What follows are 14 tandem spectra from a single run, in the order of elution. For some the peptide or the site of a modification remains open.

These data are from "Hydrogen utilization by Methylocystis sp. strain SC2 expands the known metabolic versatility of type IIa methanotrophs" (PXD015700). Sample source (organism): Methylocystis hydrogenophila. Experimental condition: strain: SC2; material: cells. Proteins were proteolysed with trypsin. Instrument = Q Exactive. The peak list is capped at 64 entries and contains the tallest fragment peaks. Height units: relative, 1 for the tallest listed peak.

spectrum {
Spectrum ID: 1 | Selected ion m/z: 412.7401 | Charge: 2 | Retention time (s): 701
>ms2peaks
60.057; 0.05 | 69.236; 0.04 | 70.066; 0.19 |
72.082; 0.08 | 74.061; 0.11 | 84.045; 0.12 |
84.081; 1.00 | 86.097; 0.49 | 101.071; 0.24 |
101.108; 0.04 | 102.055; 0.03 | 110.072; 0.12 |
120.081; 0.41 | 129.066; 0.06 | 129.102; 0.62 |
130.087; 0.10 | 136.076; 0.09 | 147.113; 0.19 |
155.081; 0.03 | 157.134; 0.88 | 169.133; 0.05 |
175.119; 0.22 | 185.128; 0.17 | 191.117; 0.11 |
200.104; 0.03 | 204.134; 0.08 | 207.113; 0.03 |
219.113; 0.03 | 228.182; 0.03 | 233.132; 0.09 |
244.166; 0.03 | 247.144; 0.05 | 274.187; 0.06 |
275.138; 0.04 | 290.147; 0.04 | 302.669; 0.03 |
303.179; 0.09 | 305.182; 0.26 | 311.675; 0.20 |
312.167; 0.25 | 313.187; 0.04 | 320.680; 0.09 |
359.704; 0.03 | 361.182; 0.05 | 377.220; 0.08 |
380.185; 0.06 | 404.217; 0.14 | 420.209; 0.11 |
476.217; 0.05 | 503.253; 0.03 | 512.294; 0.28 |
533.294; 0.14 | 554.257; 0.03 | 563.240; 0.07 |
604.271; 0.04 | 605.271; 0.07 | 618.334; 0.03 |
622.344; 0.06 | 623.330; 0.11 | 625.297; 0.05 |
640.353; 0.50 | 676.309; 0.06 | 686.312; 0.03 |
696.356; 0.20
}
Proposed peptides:
1. AIQTHVR [55%]
Precursor neutral mass: 823.466 Da
Fragment matches: 72.082 imm. V | 74.061 imm. T | 84.045 imm. Q-NH3 | 86.097 imm. L/I | 101.071 imm. Q | 110.072 imm. H | 157.134 a2 | 175.119 y1 | 185.128 b2 | 274.187 y2 | 311.675 y5-H2O++ | 312.167 y5-NH3++ | 313.187 b3 | 320.680 y5++ | 377.220 y6++ | 512.294 y4 | 622.344 y5-H2O | 623.330 y5-NH3 | 640.353 y5

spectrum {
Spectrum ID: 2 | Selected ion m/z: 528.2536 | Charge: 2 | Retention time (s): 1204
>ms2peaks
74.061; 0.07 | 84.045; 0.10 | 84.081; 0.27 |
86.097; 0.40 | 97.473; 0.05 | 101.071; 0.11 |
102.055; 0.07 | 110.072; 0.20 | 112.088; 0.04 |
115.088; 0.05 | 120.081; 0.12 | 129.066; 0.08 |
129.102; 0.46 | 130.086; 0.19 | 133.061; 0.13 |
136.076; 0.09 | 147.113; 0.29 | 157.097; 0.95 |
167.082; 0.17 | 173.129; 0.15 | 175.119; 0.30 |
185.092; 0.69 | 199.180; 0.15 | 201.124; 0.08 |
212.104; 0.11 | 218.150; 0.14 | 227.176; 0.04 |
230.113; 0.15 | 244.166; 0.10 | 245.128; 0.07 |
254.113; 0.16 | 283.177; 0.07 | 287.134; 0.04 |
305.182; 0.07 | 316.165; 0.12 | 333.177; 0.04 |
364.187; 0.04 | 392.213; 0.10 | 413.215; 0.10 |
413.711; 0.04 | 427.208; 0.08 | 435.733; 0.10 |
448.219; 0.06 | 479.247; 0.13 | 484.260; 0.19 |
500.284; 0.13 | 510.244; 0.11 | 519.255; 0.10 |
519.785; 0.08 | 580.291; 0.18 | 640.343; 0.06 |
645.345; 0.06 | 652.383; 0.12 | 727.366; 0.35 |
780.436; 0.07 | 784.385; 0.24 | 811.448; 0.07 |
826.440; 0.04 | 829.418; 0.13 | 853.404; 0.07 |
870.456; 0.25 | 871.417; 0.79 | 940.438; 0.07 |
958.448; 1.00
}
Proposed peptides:
1. PSSGFTSSTGK [90%]
PTMs: none; Matched intensity: 59%; Precursor neutral mass: 1054.493 Da
Fragment matches: 74.061 imm. T | 84.081 imm. K-NH3 | 120.081 imm. F | 129.102 y1-H2O | 130.086 y1-NH3 | 147.113 y1 | 157.097 a2 | 167.082 b2-H2O | 185.092 b2 | 254.113 b3-H2O | 305.182 y3 | 364.187 y7++ | 392.213 y4 | 427.208 y9-H2O++ | 479.247 y5 | 580.291 y6 | 727.366 y7 | 784.385 y8 | 853.404 y9-H2O | 871.417 y9 | 940.438 y10-H2O | 958.448 y10

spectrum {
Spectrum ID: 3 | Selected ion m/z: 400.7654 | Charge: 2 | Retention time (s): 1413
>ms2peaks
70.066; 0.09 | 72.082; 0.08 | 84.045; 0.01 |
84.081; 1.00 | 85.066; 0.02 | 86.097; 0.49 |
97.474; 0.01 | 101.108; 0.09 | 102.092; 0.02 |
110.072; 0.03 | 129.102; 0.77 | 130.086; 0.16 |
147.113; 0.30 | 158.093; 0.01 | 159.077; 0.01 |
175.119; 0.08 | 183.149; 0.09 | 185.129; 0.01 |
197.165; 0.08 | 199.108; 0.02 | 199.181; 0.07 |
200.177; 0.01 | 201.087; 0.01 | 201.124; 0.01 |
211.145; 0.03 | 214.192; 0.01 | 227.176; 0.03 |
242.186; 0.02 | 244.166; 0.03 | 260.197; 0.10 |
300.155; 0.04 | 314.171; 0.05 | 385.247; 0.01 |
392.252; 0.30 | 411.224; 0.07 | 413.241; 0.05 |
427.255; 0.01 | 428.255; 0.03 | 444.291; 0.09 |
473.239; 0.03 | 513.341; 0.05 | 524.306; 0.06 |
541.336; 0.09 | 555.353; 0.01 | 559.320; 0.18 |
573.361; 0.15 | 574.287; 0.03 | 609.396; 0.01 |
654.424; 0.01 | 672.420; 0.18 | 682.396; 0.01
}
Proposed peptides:
1. KVEAIIK [85%]
PTMs: none; Matched intensity: 79%; Precursor neutral mass: 799.516 Da
Fragment matches: 72.082 imm. V | 84.045 imm. E-H2O | 84.081 imm. K-NH3 | 86.097 imm. L/I | 101.108 a1 | 129.102 y1-H2O | 130.086 y1-NH3 | 147.113 y1 | 185.129 int(AI) | 199.181 int(II-CO) | 200.177 a2 | 201.087 int(EA) | 211.145 b2-NH3 | 227.176 int(II) | 242.186 y2-H2O | 260.197 y2 | 300.155 int(VEA) | 314.171 int(EAI) | 392.252 parent-NH3++ | 411.224 b4-NH3 | 413.241 int(VEAI) | 427.255 int(EAII) | 428.255 b4 | 513.341 a5 | 524.306 b5-NH3 | 541.336 b5 | 555.353 y5-H2O | 573.361 y5 | 654.424 b6

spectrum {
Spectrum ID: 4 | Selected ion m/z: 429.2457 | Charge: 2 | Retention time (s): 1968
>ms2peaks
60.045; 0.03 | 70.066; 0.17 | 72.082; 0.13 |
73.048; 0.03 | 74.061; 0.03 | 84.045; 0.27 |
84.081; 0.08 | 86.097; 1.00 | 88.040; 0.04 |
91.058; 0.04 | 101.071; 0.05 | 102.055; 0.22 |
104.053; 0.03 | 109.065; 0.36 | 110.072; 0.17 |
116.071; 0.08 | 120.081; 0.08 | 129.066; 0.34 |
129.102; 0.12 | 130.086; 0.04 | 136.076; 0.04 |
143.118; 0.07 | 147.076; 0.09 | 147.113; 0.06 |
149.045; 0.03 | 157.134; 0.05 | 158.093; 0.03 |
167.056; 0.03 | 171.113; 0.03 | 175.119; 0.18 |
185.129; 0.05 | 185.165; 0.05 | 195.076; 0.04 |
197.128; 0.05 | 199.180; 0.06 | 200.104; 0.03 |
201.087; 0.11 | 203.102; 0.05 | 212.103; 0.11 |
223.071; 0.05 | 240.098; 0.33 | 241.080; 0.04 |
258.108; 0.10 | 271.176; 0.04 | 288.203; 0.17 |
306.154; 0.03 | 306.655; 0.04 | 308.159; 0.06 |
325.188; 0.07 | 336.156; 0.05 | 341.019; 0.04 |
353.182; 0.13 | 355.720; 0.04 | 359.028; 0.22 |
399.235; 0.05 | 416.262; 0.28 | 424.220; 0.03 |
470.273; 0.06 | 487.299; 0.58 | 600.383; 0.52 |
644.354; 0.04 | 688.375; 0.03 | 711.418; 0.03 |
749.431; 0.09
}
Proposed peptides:
1. EQLAQLR [95%]
PTMs: none; Matched intensity: 56%; Precursor neutral mass: 856.477 Da
Fragment matches: 84.045 imm. E-H2O | 86.097 imm. L/I | 101.071 imm. Q | 102.055 a1 | 157.134 int(LA-CO) | 158.093 y1-NH3 | 175.119 y1 | 185.129 int(LA) | 200.104 int(AQ) | 240.098 b2-H2O | 241.080 b2-NH3 | 258.108 b2 | 271.176 y2-NH3 | 288.203 y2 | 353.182 b3-H2O | 399.235 y3-NH3 | 416.262 y3 | 424.220 b4-H2O | 470.273 y4-NH3 | 487.299 y4 | 600.383 y5 | 711.418 y6-NH3

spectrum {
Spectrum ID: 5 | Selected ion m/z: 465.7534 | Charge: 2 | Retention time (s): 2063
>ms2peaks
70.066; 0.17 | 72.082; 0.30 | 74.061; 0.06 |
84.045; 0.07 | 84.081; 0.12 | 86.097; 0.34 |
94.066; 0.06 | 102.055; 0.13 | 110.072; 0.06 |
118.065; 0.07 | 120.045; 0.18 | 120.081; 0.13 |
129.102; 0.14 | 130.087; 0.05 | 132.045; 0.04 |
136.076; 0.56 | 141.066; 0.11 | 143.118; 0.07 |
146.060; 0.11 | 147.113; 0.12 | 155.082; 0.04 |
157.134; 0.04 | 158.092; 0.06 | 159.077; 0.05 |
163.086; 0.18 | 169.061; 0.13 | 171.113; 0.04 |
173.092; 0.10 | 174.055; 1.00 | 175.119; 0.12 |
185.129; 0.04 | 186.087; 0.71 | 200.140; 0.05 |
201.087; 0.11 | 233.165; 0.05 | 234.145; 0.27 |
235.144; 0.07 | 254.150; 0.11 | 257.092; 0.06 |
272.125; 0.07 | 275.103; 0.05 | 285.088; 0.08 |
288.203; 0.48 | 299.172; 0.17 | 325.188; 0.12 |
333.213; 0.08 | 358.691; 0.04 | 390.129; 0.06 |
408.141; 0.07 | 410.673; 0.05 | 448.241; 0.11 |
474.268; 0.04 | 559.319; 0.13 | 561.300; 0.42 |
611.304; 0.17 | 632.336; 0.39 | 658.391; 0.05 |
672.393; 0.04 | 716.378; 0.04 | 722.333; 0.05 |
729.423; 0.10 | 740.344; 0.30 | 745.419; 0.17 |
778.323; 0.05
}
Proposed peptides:
1. ANLASADLR [95%]
PTMs: none; Matched intensity: 32%; Precursor neutral mass: 929.492 Da
Fragment matches: 86.097 imm. L/I | 158.092 a2 | 169.061 b2-NH3 | 175.119 y1 | 186.087 b2 | 288.203 y2 | 299.172 b3 | 474.268 y4 | 561.300 y5 | 632.336 y6 | 745.419 y7

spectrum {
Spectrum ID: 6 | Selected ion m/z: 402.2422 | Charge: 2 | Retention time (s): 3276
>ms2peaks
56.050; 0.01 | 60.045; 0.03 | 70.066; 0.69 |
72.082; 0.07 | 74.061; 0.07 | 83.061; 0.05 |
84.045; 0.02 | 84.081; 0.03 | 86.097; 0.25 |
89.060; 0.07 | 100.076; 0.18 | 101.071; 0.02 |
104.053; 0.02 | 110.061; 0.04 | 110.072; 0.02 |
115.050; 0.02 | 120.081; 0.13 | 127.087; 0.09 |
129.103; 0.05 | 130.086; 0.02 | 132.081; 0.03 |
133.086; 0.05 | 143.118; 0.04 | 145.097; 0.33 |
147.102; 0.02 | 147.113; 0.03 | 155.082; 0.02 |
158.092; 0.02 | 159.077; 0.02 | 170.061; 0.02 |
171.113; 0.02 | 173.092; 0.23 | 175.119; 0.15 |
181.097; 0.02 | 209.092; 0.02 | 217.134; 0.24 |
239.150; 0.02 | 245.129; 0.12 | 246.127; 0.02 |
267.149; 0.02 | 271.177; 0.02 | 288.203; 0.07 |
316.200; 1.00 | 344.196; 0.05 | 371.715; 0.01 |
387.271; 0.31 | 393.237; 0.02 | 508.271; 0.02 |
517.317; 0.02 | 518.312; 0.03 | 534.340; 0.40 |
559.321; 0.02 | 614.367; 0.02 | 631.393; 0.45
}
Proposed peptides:
1. ATPFVLR [90%]
PTMs: none; Matched intensity: 81%; Precursor neutral mass: 802.470 Da
Fragment matches: 70.066 imm. P | 72.082 imm. V | 74.061 imm. T | 86.097 imm. L/I | 120.081 imm. F | 145.097 a2 | 155.082 b2-H2O | 158.092 y1-NH3 | 173.092 b2 | 175.119 y1 | 217.134 int(PF-CO) | 245.129 int(PF) | 271.177 y2-NH3 | 288.203 y2 | 316.200 y5++ | 344.196 int(PFV) | 387.271 y3 | 393.237 parent-H2O++ | 517.317 y4-NH3 | 534.340 y4 | 614.367 y5-NH3 | 631.393 y5

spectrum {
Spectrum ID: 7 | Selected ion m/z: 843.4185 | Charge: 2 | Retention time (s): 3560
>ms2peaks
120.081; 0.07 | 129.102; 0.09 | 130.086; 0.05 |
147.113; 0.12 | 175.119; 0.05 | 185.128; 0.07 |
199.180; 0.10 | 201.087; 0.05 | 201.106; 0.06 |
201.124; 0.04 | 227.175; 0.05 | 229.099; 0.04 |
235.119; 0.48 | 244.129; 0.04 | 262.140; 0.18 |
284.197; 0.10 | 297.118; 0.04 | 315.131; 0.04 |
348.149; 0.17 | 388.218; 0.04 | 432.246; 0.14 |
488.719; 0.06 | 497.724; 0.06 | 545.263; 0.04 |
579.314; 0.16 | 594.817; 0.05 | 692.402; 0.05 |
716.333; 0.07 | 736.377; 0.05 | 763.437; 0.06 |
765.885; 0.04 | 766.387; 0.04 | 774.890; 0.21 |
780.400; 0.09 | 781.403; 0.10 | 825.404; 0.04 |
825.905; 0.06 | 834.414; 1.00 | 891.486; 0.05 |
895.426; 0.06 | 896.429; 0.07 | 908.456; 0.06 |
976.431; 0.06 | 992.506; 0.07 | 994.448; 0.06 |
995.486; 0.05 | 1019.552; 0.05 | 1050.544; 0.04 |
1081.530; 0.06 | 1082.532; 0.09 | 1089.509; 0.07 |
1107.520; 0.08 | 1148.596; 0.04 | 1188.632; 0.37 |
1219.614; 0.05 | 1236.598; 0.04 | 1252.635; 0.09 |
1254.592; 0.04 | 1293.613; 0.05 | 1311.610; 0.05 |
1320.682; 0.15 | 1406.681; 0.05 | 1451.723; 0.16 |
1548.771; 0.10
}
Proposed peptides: no confident match
Precursor neutral mass: 1684.822 Da

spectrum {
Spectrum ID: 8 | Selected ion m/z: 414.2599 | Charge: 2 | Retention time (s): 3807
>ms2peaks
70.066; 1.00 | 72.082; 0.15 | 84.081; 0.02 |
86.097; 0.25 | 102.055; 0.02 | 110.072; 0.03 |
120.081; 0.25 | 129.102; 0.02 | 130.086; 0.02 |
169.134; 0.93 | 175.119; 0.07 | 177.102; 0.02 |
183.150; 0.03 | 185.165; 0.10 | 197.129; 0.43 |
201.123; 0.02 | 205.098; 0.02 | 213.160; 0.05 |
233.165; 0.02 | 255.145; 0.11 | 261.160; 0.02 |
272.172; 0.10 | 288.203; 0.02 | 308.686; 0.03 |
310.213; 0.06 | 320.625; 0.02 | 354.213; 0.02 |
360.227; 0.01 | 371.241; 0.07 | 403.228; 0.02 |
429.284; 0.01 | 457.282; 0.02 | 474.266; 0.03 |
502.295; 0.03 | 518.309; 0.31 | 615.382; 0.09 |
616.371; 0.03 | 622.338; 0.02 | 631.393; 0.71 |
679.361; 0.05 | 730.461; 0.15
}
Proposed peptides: unidentified
Precursor neutral mass: 826.505 Da

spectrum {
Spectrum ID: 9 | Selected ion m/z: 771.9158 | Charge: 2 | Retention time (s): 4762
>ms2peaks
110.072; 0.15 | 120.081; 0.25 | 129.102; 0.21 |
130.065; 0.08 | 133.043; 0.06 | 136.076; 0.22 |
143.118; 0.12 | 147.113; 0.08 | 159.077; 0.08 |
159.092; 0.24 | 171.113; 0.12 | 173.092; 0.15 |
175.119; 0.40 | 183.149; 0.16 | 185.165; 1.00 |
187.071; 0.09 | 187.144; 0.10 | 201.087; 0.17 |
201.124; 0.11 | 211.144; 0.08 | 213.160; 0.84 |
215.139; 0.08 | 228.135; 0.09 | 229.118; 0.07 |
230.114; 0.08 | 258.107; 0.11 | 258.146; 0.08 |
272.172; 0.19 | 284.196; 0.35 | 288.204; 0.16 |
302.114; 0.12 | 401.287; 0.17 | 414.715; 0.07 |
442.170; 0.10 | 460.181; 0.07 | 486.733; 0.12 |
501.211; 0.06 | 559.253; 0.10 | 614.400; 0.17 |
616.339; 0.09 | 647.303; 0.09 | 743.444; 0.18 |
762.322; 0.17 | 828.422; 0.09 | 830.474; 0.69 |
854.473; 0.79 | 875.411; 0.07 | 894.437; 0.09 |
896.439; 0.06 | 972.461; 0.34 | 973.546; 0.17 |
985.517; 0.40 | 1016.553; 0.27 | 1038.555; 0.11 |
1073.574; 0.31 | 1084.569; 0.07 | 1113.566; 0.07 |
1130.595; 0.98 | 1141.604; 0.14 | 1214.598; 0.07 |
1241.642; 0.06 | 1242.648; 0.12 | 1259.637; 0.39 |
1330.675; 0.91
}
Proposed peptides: no peptide assigned
Precursor neutral mass: 1541.817 Da

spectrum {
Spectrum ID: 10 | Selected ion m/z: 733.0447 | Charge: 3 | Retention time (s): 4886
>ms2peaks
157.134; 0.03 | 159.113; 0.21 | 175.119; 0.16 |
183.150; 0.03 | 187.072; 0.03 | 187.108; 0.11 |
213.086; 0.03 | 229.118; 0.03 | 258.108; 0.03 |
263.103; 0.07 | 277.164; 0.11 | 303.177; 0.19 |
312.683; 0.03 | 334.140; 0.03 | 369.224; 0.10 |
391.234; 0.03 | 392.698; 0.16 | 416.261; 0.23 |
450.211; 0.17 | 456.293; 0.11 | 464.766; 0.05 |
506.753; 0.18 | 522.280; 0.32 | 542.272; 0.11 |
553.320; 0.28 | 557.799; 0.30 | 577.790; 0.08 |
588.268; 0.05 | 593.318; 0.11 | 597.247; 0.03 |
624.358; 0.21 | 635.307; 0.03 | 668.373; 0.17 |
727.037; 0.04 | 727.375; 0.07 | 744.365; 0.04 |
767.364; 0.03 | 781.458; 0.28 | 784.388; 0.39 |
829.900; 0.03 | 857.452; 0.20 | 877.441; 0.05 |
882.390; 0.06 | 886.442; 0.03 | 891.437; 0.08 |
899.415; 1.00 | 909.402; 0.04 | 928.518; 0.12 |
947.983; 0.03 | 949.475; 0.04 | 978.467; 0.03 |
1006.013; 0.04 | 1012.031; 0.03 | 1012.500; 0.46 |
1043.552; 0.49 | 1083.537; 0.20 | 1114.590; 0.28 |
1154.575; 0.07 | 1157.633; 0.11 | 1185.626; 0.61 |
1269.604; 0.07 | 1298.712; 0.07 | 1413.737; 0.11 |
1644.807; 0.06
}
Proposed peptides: no confident match
Precursor neutral mass: 2196.112 Da

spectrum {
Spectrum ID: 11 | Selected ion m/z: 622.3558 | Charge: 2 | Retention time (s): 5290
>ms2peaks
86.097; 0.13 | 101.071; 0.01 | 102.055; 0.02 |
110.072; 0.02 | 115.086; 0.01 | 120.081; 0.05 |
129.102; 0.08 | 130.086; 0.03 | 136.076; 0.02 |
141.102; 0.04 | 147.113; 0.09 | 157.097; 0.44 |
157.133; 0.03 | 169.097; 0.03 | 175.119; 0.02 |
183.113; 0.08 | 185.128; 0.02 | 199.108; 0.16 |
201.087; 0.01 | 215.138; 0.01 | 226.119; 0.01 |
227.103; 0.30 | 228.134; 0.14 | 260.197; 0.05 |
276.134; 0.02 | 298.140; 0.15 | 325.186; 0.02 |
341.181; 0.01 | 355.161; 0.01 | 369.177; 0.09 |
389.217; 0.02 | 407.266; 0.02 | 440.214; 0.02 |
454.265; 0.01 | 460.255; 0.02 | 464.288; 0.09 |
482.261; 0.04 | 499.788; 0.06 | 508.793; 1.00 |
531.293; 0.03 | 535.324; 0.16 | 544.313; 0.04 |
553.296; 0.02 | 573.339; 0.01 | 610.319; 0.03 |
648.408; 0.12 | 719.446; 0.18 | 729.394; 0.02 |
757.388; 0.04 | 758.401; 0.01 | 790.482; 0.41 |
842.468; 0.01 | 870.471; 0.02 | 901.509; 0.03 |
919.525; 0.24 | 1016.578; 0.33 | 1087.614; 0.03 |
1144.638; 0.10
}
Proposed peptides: unidentified
Precursor neutral mass: 1242.697 Da

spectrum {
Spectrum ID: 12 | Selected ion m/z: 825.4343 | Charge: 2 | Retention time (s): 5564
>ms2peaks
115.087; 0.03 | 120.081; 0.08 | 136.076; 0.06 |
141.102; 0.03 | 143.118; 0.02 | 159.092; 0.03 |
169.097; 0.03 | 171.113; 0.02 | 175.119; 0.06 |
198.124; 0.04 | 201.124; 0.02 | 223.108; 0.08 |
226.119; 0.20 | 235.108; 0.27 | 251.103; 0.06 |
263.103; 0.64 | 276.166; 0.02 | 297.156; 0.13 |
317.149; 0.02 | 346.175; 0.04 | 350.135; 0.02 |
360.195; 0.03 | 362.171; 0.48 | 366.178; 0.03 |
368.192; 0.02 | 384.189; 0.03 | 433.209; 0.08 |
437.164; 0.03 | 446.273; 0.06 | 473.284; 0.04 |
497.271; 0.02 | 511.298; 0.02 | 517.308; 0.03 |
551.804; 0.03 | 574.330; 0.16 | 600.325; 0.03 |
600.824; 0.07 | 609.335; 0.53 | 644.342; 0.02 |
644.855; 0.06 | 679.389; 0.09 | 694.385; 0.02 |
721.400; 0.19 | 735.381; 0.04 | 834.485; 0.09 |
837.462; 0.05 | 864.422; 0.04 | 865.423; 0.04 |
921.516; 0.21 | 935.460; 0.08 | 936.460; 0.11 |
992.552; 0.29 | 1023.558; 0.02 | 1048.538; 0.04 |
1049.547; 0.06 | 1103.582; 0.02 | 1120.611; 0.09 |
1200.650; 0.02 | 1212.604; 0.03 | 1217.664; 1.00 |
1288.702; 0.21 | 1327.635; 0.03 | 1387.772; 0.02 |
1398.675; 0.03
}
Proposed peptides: unknown
Precursor neutral mass: 1648.854 Da

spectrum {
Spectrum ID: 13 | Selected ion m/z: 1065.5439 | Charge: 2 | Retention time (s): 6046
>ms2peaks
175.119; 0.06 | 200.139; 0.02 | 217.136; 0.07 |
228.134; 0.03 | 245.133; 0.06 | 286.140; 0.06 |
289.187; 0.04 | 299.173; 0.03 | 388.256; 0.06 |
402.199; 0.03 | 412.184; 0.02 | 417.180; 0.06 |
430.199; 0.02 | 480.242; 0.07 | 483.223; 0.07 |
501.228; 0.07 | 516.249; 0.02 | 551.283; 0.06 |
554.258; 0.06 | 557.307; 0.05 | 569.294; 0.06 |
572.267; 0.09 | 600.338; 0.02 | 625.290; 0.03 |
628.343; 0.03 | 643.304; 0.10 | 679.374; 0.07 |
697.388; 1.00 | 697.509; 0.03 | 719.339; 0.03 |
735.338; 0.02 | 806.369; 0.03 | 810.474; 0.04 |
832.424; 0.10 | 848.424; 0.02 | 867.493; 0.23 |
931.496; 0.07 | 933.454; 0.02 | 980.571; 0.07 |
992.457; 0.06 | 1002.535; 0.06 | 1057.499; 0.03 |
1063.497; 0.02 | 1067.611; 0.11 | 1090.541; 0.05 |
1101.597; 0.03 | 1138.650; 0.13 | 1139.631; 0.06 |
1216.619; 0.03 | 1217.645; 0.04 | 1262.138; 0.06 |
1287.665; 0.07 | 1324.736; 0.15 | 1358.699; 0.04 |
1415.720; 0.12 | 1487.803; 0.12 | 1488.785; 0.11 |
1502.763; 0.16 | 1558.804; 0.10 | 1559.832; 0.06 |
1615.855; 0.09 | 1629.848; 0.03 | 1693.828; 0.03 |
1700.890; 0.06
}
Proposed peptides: not identified
Precursor neutral mass: 2129.073 Da

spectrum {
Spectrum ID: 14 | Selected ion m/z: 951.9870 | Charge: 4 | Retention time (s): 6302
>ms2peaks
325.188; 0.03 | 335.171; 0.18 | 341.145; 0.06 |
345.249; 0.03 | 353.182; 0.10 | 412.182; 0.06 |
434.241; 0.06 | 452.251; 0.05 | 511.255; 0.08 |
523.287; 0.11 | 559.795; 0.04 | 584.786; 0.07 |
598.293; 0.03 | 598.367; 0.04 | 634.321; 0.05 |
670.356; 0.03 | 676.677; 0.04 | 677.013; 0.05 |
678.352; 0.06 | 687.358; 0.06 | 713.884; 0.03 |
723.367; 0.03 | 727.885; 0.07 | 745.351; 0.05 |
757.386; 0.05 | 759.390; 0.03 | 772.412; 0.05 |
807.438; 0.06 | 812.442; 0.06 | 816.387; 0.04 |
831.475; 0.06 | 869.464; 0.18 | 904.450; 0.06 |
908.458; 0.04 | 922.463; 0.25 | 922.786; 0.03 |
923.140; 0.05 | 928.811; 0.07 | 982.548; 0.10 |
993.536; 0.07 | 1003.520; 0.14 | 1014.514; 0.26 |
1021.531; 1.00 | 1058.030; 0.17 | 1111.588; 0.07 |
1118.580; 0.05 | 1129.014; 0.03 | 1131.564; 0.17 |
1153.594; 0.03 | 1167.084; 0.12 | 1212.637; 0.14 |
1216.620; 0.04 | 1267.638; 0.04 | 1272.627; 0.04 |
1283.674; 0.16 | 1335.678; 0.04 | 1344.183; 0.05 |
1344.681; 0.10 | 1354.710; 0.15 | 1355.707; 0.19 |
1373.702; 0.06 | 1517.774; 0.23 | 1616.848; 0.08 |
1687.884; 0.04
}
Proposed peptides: none found
Precursor neutral mass: 3803.919 Da